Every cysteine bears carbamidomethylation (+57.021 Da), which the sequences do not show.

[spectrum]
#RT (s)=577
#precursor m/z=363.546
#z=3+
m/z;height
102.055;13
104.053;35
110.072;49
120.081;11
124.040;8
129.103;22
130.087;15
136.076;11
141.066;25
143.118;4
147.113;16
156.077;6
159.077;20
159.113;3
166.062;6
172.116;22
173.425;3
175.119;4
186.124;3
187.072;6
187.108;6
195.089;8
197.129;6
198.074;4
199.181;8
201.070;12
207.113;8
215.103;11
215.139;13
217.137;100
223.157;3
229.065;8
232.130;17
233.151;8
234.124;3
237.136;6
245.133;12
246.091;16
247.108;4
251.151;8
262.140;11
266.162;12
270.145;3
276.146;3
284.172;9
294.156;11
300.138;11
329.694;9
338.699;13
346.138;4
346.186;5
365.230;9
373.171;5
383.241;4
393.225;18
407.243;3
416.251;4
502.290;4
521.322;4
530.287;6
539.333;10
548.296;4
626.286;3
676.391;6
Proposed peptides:
1. GEIIHGVVHK	almost certain
Modifications: none
Chemical formula: C49H81N15O13
Observed mass: 1087.616 Da
Order not shown by the fragments: G1-E2, G6-V7
Fragment annotation: imm H (110.07); y1-H2O+ (129.10); a2+ (159.08); int. HGVV (393.23); y1+ (147.11); y1-NH3+ (130.09); imm E (102.06); y6++ (338.70); y2-H2O+ (266.16); int. HGV (294.16); y5+ (539.33); y2+ (284.17); y3-H2O+ (365.23); y6+ (676.39); b2+ (187.07); y3+ (383.24); int. IHGV (407.24)

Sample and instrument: Origin (species): Arabidopsis thaliana. Experimental condition: strain: T87 cell line; material: cultured cells; genotype: stably expressing 3xFLAG-10xHis-NRPE1 and GFP; extract: anti-FLAG affinity purified Pol V complex; medium: JPL3 medium. The protease used was trypsin. Fragmentation: HCD; instrument: Q Exactive.